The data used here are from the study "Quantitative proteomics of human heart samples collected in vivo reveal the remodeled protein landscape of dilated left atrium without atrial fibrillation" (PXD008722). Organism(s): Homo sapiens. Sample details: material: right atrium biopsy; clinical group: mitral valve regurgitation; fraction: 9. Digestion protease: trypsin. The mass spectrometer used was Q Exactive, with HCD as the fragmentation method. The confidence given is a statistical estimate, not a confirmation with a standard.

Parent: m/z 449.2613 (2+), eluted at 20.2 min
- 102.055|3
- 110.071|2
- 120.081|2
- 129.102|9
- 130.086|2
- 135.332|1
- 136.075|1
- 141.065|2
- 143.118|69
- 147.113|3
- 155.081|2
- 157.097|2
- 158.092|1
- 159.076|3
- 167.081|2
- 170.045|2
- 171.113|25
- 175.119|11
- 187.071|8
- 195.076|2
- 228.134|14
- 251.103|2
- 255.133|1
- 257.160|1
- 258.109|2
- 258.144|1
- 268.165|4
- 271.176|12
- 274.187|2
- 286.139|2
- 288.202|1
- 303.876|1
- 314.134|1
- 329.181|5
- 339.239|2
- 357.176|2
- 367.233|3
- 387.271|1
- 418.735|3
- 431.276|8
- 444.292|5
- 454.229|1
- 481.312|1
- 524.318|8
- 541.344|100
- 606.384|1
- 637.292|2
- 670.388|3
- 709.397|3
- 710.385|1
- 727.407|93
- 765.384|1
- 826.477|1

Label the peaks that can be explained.
m/z 175.119: y1
m/z 274.187: y2
m/z 387.271: y3
m/z 444.292: y4
m/z 541.344: y5
m/z 271.176: y5++
m/z 670.388: y6
m/z 727.407: y7
m/z 826.477: y8
m/z 171.113: b2
m/z 228.134: b3
m/z 357.176: b4
m/z 454.229: b5
m/z 158.092: y1-NH3
m/z 257.160: y2-NH3
m/z 524.318: y5-NH3
m/z 709.397: y7-H2O
m/z 710.385: y7-NH3
m/z 143.118: a2
m/z 329.181: a4
m/z 129.102: internal-VG-CO
m/z 155.081: internal-PG
m/z 157.097: internal-VG
m/z 159.076: internal-GE-CO
m/z 187.071: internal-GE
m/z 268.165: internal-PGL
m/z 286.139: internal-VGE
m/z 367.233: internal-PGLV
m/z 102.055: immonium E

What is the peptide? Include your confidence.
AVGEPGLVR (confident, 99%)

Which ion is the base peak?
You are looking at y5 at m/z 541.344, which corresponds to the last 5 residues (PGLVR), charge 1+.

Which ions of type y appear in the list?
y1, y2, y3, y4, y5, y6, y7 and y8.

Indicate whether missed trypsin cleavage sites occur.
It has none.